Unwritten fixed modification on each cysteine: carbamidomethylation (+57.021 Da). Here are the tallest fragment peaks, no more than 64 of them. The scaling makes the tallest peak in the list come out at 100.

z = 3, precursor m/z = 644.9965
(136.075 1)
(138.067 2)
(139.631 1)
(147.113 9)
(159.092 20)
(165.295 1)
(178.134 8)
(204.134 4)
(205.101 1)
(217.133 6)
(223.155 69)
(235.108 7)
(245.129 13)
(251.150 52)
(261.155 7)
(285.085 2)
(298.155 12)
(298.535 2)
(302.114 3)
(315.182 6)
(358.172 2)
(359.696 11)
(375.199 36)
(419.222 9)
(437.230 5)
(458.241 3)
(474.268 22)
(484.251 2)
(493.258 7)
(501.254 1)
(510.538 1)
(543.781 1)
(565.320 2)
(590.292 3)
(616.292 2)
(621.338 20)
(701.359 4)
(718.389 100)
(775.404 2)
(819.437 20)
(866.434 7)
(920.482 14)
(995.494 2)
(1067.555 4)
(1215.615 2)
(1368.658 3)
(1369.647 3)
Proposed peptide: HIWKWDFTTPFVNGGK
P(correct): 99%
Mods: none
Elemental formula: C94H129N23O22
Precursor mass error: -0.3 ppm
Matched intensity: 88%
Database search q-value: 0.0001
Protein match: Pyridoxal 5'-phosphate synthase subunit PdxS (pdxS, A0A060HUX4)
Position in protein: 140-155
Precursor neutral mass: 1931.968 Da
Stretches of unproven order: H1-I2, W5-D6
Explained peaks: 147.113: y1+ +K, 204.134: y2+ +G, 261.155: y3+ +G, 375.199: y4+ +N, 474.268: y5+ +V, 621.338: y6+ +F, 718.389: y7+ +P, 359.696: y7++, 819.437: y8+ +T, 920.482: y9+ +T, 1067.555: y10+ +F, 1368.658: y12+ +WD, 251.150: b2+ +HI, 437.230: b3+ +W, 565.320: b4+ +K, 866.434: b6+ +WD, 358.172: y4-NH3+, 701.359: y7-NH3+, 419.222: b3-H2O+, 995.494: b7-H2O+, 223.155: a2+, 217.133: int PF-CO, 245.129: int PF, 302.114: int WD, 315.182: int WK, 458.241: int PFVN, 616.292: int WKWD, 159.092: W immonium

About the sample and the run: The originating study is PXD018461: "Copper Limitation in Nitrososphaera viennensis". Organism of origin: Nitrososphaera viennensis EN76. Conditions of this sample: strain: EN76; material: cells; treatment: copper limitation (TETA chelator); time: 13 days; extract: TRIzol protein extract. Digestion was done with trypsin. The mass spectrometer was Q Exactive Plus. The peak lists were processed by MaxQuant, which moves fragments of known charge to their 1+ m/z.